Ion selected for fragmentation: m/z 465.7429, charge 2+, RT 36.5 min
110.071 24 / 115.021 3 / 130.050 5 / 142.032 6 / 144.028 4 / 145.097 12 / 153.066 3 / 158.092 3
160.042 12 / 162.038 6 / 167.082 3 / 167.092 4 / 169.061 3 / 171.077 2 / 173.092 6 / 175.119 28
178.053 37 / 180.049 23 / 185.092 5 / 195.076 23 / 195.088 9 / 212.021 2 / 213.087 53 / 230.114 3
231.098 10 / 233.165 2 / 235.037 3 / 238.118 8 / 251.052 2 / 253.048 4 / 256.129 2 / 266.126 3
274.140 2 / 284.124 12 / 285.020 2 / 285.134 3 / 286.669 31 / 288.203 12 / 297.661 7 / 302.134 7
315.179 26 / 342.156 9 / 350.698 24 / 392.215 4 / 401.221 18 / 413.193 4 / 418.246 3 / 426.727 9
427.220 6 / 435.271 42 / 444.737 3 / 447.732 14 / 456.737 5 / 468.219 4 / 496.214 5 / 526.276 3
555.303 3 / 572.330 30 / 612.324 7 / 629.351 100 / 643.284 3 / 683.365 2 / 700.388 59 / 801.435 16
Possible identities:
1) (+42.01)-STAGHFIR, confident
Theoretical neutral mass: 929.4719 Da
Mass error: -0.7 ppm
Intensity explained: 75%
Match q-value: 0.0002
Observed mass: 929.471 Da
Stretches of unproven order: none
Marked peaks:
175.12 → y1
288.20 → y2
435.27 → y3
572.33 → y4
286.67 → y4 2+
629.35 → y5
315.18 → y5 2+
700.39 → y6
350.70 → y6 2+
801.44 → y7
401.22 → y7 2+
130.05 → b1
231.10 → b2
302.13 → b3
496.21 → b5
643.28 → b6
158.09 → y1-NH3
418.25 → y3-NH3
555.30 → y4-NH3
612.32 → y5-NH3
683.37 → y6-NH3
392.22 → y7-H2O 2+
213.09 → b2-H2O
284.12 → b3-H2O
274.14 → a3
468.22 → a5
456.74 → precursor-H2O 2+
145.10 → int. TA-CO
167.09 → int. GH-CO
173.09 → int. TA
195.09 → int. GH
230.11 → int. TAG
266.13 → int. AGH
285.13 → int. HF
342.16 → int. GHF
413.19 → int. AGHF
110.07 → imm. H

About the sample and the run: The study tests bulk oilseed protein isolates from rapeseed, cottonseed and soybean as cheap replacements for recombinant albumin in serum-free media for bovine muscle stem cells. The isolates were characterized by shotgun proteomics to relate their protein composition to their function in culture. Alkaline extraction (pH 12.5), acid precipitation (pH 4.5), resolubilization at pH 7.2, 3 kDa ultrafiltration; DTT/IAA, S-trap trypsin digestion; nanoLC C18 100-min gradient, Orbitrap Exploris 480 DDA. Sample conditions: organism: Brassica napus; material: rapeseed protein isolate; extract: alkaline extraction, acid precipitation, soluble at pH 7.2, ultrafiltration 3 kDa. The peptides come from proteins digested with trypsin. Fragment spectra were generated by HCD and measured on Orbitrap Exploris 480.